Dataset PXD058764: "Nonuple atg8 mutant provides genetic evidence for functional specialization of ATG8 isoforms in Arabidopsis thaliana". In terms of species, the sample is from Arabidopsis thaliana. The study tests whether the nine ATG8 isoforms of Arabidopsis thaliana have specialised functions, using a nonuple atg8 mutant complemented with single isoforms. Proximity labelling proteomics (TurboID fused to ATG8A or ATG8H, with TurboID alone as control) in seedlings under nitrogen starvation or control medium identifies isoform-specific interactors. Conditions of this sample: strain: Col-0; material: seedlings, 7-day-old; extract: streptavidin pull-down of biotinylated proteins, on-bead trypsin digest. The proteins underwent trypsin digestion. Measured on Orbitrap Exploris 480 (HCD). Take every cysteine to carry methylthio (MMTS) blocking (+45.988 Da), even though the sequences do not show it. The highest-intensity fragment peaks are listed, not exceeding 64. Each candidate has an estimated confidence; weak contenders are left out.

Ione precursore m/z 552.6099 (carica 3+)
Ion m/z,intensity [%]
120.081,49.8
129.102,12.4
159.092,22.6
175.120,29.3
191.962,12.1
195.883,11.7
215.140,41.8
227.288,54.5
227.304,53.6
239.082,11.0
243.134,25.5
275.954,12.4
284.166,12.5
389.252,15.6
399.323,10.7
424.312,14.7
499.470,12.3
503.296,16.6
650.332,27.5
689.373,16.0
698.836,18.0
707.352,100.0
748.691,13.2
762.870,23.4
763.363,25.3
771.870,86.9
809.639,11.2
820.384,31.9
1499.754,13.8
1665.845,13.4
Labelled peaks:
  120.08 Imm-F
  159.09 Imm-W
  175.12 y1
  215.14 a2
  243.13 b2
  389.25 y3
  503.30 y4
  650.33 y10(2+)
  689.37 y5
  698.84 y11-NH3(2+)
  707.35 y11(2+)
  762.87 y12-H2O(2+)
  763.36 y12-NH3(2+)
  771.87 y12(2+)
  820.38 b7
Best hit: LENNVIDFWNITR + a sodium ion in place of a proton (+21.982 Da) (site open)
Confidence: highly likely
Neutral mass: 1654.808 Da